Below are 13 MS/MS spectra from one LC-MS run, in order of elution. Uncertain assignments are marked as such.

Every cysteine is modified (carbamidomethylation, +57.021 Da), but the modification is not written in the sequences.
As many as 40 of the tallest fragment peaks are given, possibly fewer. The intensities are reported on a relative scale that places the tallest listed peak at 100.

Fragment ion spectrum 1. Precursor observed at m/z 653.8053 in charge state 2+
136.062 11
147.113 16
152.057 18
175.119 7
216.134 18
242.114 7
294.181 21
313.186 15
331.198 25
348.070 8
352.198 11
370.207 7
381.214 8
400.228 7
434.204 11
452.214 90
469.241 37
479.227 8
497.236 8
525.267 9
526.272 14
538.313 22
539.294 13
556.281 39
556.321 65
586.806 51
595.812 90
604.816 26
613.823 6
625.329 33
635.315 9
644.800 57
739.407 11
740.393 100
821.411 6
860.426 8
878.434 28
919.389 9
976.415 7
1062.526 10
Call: KGPSPSAPSS[Phospho]PSK
Assignment confidence: tentative, 55%
Alternative assignments: KGPSPSAPS[Phospho]SPSK - doubtful, 30%
Precursor neutral mass: 1305.596 Da
Interpreted peaks, taking the likeliest candidate: y1 (147.113) | y2-H2O (216.134) | internal GPS (242.114) | y3-H2O (313.186) | y3 (331.198) | b4-H2O (352.198) | b4 (370.207) | precursor-H3PO4^2 (604.816) | b7 (625.329) | precursor-H2O^2 (644.800) | b10-H3PO4 (878.434) | y9-H2O (919.389) | b10 (976.415) | b12-H3PO4 (1062.526)

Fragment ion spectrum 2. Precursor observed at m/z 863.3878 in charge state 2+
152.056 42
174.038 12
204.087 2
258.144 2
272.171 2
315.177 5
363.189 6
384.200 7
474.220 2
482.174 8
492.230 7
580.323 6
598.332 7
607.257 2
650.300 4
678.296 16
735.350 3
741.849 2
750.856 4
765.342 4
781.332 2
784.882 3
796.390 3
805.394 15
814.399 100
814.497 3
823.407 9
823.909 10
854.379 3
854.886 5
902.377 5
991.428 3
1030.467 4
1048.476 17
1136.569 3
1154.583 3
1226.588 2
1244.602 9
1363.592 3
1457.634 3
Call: SARS[Phospho]PVPSEKDESEK
Assignment confidence: confident, 99%
Theoretical neutral mass: 1724.7618 Da; Backbone bonds with an ion: 7 of 14; Precursor neutral mass: 1724.761 Da
Interpreted peaks: y2-H2O (258.144) | b3 (315.177) | y3 (363.189) | b4-H3PO4 (384.200) | y4-H2O (474.220) | b4 (482.174) | y4 (492.230) | b6-H3PO4 (580.323) | y5 (607.257) | a6 (650.300) | b6 (678.296) | y6 (735.350) | b14-H2O^2 (781.332) | precursor-H3PO4^2 (814.399) | precursor-H2O^2 (854.379) | precursor-NH3^2 (854.886) | b9 (991.428) | y9-H2O (1030.467) | y9 (1048.476) | b11-H3PO4 (1136.569) | y11-H2O (1226.588) | y11 (1244.602) | b12 (1363.592)

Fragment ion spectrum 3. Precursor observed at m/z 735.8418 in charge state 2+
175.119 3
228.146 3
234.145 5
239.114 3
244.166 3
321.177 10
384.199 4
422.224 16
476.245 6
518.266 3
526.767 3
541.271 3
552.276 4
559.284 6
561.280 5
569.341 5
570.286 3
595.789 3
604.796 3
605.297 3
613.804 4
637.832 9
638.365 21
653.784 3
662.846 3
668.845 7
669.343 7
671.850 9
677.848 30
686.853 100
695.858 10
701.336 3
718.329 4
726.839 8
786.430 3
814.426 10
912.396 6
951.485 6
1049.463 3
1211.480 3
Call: RASS[Phospho]MSVLHTSSK
Assignment confidence: tentative, 45%
Alternative assignments: RASSMS[Phospho]VLHTSSK - doubtful, 25%; RAS[Phospho]SMSVLHTSSK - doubtful, 25%
Precursor neutral mass: 1469.669 Da
Interpreted peaks, taking the likeliest candidate: b2 (228.146) | y2 (234.145) | internal HT (239.114) | y3 (321.177) | b4-H3PO4 (384.199) | y4 (422.224) | b9-H3PO4^2 (476.245) | b10-H3PO4^2 (526.767) | y5-H2O (541.271) | y5 (559.284) | b11-H3PO4^2 (570.286) | b12-H3PO4^2 (613.804) | b12-H2O^2 (653.784) | precursor-H3PO4^2 (686.853) | b7-H3PO4 (701.336) | precursor-H2O^2 (726.839) | b8-H3PO4 (814.426) | b8 (912.396) | b9-H3PO4 (951.485) | b9 (1049.463)

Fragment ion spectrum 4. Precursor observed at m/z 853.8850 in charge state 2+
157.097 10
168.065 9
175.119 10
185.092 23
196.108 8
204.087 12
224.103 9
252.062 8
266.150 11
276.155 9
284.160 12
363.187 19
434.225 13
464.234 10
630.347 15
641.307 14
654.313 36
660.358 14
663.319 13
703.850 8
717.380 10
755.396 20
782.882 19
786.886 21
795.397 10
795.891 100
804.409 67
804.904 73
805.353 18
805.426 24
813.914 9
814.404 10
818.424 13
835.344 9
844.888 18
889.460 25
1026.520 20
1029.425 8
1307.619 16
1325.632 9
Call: SPVTS[Phospho]EHATSPVASEK
Assignment confidence: leaning, 70%
Alternative assignments: SPVT[Phospho]SEHATSPVASEK - doubtful, 30%
Precursor neutral mass: 1705.755 Da
Interpreted peaks, taking the likeliest candidate: a2 (157.097) | b2 (185.092) | b3-H2O (266.150) | y2 (276.155) | b3 (284.160) | y3 (363.187) | y4 (434.225) | y6 (630.347) | y13-H3PO4^2 (663.319) | y7 (717.380) | y8 (818.424) | y9 (889.460) | y10 (1026.520) | y13-H3PO4 (1325.632)

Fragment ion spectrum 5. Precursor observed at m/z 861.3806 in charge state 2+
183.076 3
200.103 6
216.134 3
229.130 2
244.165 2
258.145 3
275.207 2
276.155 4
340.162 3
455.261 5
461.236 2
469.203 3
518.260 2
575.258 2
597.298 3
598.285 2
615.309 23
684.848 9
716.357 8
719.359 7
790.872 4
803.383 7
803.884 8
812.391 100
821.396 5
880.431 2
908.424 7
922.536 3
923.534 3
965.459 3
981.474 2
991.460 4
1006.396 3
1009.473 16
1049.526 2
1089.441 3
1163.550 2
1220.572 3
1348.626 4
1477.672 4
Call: ADS[Phospho]YRYAVTPGGQEK
Assignment confidence: confident, 99%
Theoretical neutral mass: 1720.7458 Da; Backbone bonds with an ion: 7 of 14; Precursor neutral mass: 1720.747 Da
Interpreted peaks: y2-H2O (258.145) | y2 (276.155) | internal PGGQ (340.162) | y4 (461.236) | internal PGGQE (469.203) | y5 (518.260) | b5-H3PO4 (575.258) | y6-H2O (597.298) | y6-NH3 (598.285) | y6 (615.309) | y12^2 (684.848) | y7 (716.357) | y13-H3PO4^2 (719.359) | precursor-H3PO4^2 (812.391) | b8-H3PO4 (908.424) | b8 (1006.396) | b9-H3PO4 (1009.473) | y10 (1049.526) | b9-H2O (1089.441) | b11-H3PO4 (1163.550) | b12-H3PO4 (1220.572) | b13-H3PO4 (1348.626) | b14-H3PO4 (1477.672)

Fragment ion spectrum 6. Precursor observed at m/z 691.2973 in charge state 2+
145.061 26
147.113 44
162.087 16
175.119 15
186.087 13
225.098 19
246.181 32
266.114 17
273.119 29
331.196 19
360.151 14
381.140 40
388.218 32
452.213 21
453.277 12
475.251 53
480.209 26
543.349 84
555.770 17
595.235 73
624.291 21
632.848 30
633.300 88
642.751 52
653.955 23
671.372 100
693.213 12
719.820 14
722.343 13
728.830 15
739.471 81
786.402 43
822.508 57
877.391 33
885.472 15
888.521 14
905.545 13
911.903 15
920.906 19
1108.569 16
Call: [Acetyl]-ATS[Phospho]DVDPVSGPSK
Assignment confidence: leaning, 65%
Alternative assignments: [Acetyl]-AT[Phospho]SDVDPVSGPSK - doubtful, 35%
Precursor neutral mass: 1380.580 Da
Interpreted peaks, taking the likeliest candidate: y1 (147.113) | y3 (331.196) | y4 (388.218) | y5 (475.251) | y7 (671.372) | b6-H2O (693.213) | y8 (786.402) | y9 (885.472)

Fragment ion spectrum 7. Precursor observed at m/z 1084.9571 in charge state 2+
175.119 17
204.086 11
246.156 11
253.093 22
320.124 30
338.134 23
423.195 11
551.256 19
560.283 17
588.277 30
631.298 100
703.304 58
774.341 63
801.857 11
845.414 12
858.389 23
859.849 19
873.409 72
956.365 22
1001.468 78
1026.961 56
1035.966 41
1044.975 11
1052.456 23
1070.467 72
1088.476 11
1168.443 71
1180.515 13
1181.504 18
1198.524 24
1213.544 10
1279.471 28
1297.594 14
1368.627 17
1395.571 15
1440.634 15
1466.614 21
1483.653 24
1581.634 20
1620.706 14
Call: SSYIHDAVQPDASS[Phospho]PCQAR
Assignment confidence: fairly confident, 95%
Theoretical neutral mass: 2167.8994 Da; Backbone bonds with an ion: 11 of 18; Precursor neutral mass: 2167.900 Da
Interpreted peaks: y1 (175.119) | y2 (246.156) | internal HD (253.093) | b3-H2O (320.124) | b3 (338.134) | internal HDAV (423.195) | a5 (560.283) | b5 (588.277) | y5 (631.298) | b6 (703.304) | b7 (774.341) | a8 (845.414) | y8-H3PO4 (858.389) | y15^2 (859.849) | b8 (873.409) | y8 (956.365) | b9 (1001.468) | precursor-H3PO4^2 (1035.966) | y10-H3PO4 (1070.467) | y10 (1168.443) | y11-H3PO4 (1198.524) | b11 (1213.544) | y11-NH3 (1279.471) | y12-H3PO4 (1297.594) | y13-H3PO4 (1368.627) | y12 (1395.571) | b14-H3PO4 (1440.634) | y13 (1466.614) | y14-H3PO4 (1483.653) | y14 (1581.634) | y15-H3PO4 (1620.706)

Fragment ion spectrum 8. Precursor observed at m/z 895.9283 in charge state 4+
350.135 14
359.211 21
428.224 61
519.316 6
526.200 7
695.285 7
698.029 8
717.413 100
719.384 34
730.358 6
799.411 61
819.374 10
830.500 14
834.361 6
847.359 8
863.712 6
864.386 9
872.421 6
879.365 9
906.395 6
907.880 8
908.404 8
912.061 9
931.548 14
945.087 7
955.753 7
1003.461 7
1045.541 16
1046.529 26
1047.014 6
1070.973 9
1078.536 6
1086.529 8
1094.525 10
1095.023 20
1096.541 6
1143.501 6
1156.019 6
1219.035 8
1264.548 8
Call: RTST[Phospho]PPVNNTDQLSSHPASSYNTNTLPTASITK
Assignment confidence: tentative, 45%
Alternative assignments: RTS[Phospho]TPPVNNTDQLSSHPASSYNTNTLPTASITK - doubtful, 35%; RT[Phospho]STPPVNNTDQLSSHPASSYNTNTLPTASITK - doubtful, 10%
Precursor neutral mass: 3579.684 Da
Interpreted peaks, taking the likeliest candidate: y7^2 (359.211) | b4-H3PO4 (428.224) | y5 (519.316) | b4 (526.200) | y7 (717.413) | y15^2 (799.411) | b7 (819.374) | y8 (830.500) | b16^2 (908.404) | y9 (931.548) | b20-NH3^2 (1070.973)

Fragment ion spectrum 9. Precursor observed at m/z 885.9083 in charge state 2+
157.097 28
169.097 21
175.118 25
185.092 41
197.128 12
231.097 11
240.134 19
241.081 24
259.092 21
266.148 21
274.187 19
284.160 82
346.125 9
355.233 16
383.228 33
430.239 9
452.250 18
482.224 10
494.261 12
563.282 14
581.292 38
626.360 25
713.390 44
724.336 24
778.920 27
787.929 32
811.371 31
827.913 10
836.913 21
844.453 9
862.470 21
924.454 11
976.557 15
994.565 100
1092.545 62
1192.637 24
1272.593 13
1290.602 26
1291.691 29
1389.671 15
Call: SPVVS[Phospho]EPAISPVSS[Phospho]VR
Assignment confidence: leaning, 70%
Alternative assignments: SPVVS[Phospho]EPAISPVS[Phospho]SVR - doubtful, 30%
Precursor neutral mass: 1769.802 Da
Interpreted peaks, taking the likeliest candidate: a2 (157.097) | internal PA (169.097) | y1 (175.118) | b2 (185.092) | internal PV (197.128) | b3-H2O (266.148) | y2 (274.187) | b3 (284.160) | a4 (355.233) | b4 (383.228) | y4-H3PO4 (430.239) | b5-H3PO4 (452.250) | b6-H3PO4 (581.292) | y6-H3PO4 (626.360) | y7-H3PO4 (713.390) | y6 (724.336) | y7 (811.371) | precursor-H3PO4^2 (836.913) | b9-H3PO4 (862.470) | y8 (924.454) | y10-H3PO4 (994.565) | y10 (1092.545) | y12-H3PO4 (1290.602) | y13-H3PO4 (1389.671)

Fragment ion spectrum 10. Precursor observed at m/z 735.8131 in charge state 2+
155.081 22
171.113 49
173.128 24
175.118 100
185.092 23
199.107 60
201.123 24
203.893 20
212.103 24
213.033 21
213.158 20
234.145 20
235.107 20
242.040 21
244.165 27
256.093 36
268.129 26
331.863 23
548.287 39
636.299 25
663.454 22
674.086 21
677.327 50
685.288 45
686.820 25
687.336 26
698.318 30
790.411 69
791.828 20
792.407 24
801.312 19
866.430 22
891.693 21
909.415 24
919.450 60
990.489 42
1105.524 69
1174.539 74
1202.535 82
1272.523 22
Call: TPS[Phospho]DAELEEMIR
Assignment confidence: confident, 99%
Theoretical neutral mass: 1469.6109 Da; Backbone bonds with an ion: 9 of 11; Precursor neutral mass: 1469.612 Da
Interpreted peaks: a2 (171.113) | y1 (175.118) | b2 (199.107) | b3-H3PO4 (268.129) | y4 (548.287) | y11-H3PO4^2 (636.299) | y5 (677.327) | y11^2 (685.288) | precursor-H3PO4^2 (686.820) | y6 (790.411) | y7 (919.450) | y8 (990.489) | y9 (1105.524) | y10-H3PO4 (1174.539) | y10 (1272.523)

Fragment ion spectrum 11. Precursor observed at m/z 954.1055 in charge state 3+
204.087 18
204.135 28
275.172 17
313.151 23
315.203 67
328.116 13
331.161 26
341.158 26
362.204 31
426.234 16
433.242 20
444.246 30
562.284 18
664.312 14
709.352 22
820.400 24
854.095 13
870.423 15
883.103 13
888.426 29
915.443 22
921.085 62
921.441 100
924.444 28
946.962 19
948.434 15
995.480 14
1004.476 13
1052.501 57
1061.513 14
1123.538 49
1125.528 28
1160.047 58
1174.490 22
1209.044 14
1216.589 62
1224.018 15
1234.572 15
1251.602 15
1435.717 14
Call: DSKIS[Phospho]ELDDRADALQAGASQFEASAGK
Assignment confidence: confident, 99%
Theoretical neutral mass: 2859.2924 Da; Backbone bonds with an ion: 17 of 26; Precursor neutral mass: 2859.295 Da
Interpreted peaks: y2 (204.135) | y3 (275.172) | b3-H2O (313.151) | b3 (331.161) | y4 (362.204) | b4-H2O (426.234) | y5 (433.242) | b4 (444.246) | y6 (562.284) | b12-H3PO4^2 (664.312) | y7 (709.352) | b8-H3PO4 (870.423) | precursor-H3PO4^3 (921.441) | y9 (924.444) | y19^2 (946.962) | precursor-NH3^3 (948.434) | y10 (995.480) | y20^2 (1004.476) | y11 (1052.501) | y12 (1123.538) | y22^2 (1125.528) | y23-H3PO4^2 (1160.047) | y23^2 (1209.044) | y24-H3PO4^2 (1216.589) | y13-NH3 (1234.572) | y13 (1251.602) | y15 (1435.717)

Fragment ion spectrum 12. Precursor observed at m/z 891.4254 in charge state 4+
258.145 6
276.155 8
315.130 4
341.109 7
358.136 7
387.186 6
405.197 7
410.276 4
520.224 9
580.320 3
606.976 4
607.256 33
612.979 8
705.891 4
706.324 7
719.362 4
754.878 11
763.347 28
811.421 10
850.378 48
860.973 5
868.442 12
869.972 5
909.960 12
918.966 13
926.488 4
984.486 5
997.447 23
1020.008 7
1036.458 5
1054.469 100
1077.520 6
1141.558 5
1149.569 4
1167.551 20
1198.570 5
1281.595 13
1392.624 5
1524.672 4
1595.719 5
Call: KLPAS[Phospho]TSKPAGFTAALNTMADQNLGFSGVSDEEK
Assignment confidence: tentative, 40%
Alternative assignments: KLPASTS[Phospho]KPAGFTAALNTMADQNLGFSGVSDEEK - doubtful, 30%; KLPAST[Phospho]SKPAGFTAALNTMADQNLGFSGVSDEEK - doubtful, 15%; KLPASTSKPAGFT[Phospho]AALNTMADQNLGFSGVSDEEK - doubtful, 10%
Precursor neutral mass: 3561.672 Da
Interpreted peaks, taking the likeliest candidate: y2-H2O (258.145) | y2 (276.155) | internal ADQ (315.130) | internal DQN (358.136) | y3-H2O (387.186) | y3 (405.197) | b4 (410.276) | y4 (520.224) | y5 (607.256) | b18^3 (612.979) | b15-H3PO4^2 (705.891) | y6 (706.324) | b14^2 (719.362) | b15^2 (754.878) | y7 (763.347) | b16^2 (811.421) | y8 (850.378) | b17^2 (868.442) | b18-H3PO4^2 (869.972) | b18-H2O^2 (909.960) | b18^2 (918.966) | b19^2 (984.486) | y9 (997.447) | b20^2 (1020.008) | y10-H2O (1036.458) | y10 (1054.469) | b21^2 (1077.520) | b22^2 (1141.558) | y11 (1167.551) | b23^2 (1198.570) | y12 (1281.595) | y13-NH3 (1392.624) | y14 (1524.672) | y15 (1595.719)

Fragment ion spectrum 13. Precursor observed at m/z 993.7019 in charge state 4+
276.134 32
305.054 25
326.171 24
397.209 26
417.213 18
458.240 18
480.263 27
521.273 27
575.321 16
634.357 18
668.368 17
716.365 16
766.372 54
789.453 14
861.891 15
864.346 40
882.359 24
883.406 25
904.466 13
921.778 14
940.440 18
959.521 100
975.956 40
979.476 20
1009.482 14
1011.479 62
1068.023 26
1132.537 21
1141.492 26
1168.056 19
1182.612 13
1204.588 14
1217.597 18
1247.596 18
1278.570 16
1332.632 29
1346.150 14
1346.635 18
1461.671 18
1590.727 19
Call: FQSLVSATS[Phospho]LS[Phospho]PTSAAEIAAELDRDEQESSGVM[Oxidation]AAVK
Assignment confidence: doubtful, 35%
Alternative assignments: FQSLVSAT[Phospho]SLS[Phospho]PTSAAEIAAELDRDEQESSGVM[Oxidation]AAVK - doubtful, 15%; FQSLVS[Phospho]ATSLS[Phospho]PTSAAEIAAELDRDEQESSGVM[Oxidation]AAVK - doubtful, 10%; FQSLVSATSLS[Phospho]PTS[Phospho]AAEIAAELDRDEQESSGVM[Oxidation]AAVK - doubtful, 5%
Precursor neutral mass: 3970.778 Da
Interpreted peaks, taking the likeliest candidate: b2 (276.134) | b4-H2O (458.240) | b5 (575.321) | y6 (634.357) | b7-NH3 (716.365) | y17^2 (940.440) | y18^2 (975.956) | y19-CH4SO^2 (979.476) | y19^2 (1011.479) | y20^2 (1068.023) | y21^2 (1132.537) | y22^2 (1168.056) | y26^2 (1346.150)

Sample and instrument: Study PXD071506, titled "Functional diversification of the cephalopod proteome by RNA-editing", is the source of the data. Species in the dataset: Homo sapiens and Doryteuthis pealeii. The study examines how extensive ADAR-mediated RNA editing (protein recoding) in the squid Doryteuthis pealeii reshapes the proteome, covering protein abundance, stability, subcellular localization, post-translational modifications and enzyme activity. It uses multi-protease abundance proteomics, phosphoproteomics and solvent-shift assays, with follow-up functional work on edited variants of the E3 ligase MARCHF5. The protein sample was treated with trypsin for digestion. These are HCD spectra acquired on Orbitrap Exploris 480.